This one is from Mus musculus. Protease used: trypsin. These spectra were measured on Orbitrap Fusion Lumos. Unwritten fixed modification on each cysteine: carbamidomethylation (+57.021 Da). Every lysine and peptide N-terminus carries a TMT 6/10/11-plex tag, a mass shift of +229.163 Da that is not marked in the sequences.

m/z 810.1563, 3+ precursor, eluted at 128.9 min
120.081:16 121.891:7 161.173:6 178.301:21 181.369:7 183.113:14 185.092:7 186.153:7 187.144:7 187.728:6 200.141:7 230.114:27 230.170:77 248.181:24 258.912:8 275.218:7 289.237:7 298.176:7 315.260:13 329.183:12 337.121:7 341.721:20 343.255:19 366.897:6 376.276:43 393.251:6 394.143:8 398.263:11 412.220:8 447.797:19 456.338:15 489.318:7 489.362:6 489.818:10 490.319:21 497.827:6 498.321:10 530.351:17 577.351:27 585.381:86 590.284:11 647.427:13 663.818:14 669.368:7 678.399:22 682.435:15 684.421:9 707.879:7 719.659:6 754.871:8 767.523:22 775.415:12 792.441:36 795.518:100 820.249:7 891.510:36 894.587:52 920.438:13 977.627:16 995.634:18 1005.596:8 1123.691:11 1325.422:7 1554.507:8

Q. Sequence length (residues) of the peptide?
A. A total of 18 residues.

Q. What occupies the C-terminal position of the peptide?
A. Lysine, symbol K.

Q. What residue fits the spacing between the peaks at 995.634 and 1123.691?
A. The spacing of 128.057 matches glutamine (Q), whose residue mass is 128.059.

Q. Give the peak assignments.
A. 376.28 is y1 +K, 490.32 is y2 +N, 577.35 is y3 +S, 678.40 is y4 +T, 792.44 is y5 +N, 891.51 is y6 +V, 343.26 is b1 +L, 456.34 is b2 +L, 585.38 is b3 +E, 682.44 is b4 +P, 795.52 is b5 +L, 894.59 is b6 +V, 995.63 is b7 +T, 1123.69 is b8 +Q, 775.42 is y5-17, 977.63 is b7-18, 315.26 is a1, 767.52 is a5, 230.11 is int TQ, 329.18 is int VTQ, 230.17 is cleaved tag

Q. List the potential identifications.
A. LLEPLVTQVTTLVNTSNK
Posterior probability: 0.98

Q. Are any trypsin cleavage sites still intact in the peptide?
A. Zero.

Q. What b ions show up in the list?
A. b1, b2, b3, b4, b5, b6, b7 and b8.

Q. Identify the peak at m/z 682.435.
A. m/z 682.435 corresponds to b4, i.e. the first 4 residues (LLEP), charge 1+.

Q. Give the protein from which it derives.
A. Catenin alpha-2 (Ctnna2, Q61301), residues 27 to 44.